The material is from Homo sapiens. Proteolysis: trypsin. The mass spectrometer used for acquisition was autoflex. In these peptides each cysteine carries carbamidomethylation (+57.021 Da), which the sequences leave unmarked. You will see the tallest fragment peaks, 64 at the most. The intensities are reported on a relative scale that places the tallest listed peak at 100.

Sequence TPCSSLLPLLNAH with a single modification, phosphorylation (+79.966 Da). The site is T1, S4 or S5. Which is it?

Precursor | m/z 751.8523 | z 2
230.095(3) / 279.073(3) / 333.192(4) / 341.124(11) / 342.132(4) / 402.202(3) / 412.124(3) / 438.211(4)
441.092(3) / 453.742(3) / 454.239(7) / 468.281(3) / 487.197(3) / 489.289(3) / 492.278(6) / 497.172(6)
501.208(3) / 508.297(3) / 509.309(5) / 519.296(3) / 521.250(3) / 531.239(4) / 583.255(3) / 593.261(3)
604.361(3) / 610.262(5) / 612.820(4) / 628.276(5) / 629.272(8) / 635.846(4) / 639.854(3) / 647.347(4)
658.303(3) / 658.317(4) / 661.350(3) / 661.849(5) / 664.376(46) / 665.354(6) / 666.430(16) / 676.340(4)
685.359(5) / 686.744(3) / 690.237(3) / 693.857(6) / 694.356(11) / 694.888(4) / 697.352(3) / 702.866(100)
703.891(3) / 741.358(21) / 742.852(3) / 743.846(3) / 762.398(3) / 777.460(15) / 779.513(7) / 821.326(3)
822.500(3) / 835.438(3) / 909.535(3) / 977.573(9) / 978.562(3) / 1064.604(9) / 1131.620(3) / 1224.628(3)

Placement on T1 fits y11++ at 612.820, y12++ at 661.350 and y10 at 1064.604; placement on S4 does not. y11++ at 612.820, y9 at 977.573 and y10 at 1064.604 can be explained by T1 but not by S5. The modification is located at T1, i.e. T[+79.9663]PCSSLLPLLNAH.

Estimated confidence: confident
What each peak is: y4 454.239, y6 664.376, y7 777.460, y9 977.573, y9++ 489.289, y10 1064.604, y11 1224.628, y11++ 612.820, y12++ 661.350, b2 279.073, y6-NH3 647.347, b3-H3PO4 341.124, b6-H3PO4 628.276, b7-H3PO4 741.358, b7-H2O 821.326, precursor-H3PO4++ 702.866, precursor-H2O++ 742.852, internal PLLNA 509.309, internal PCSSLL 658.317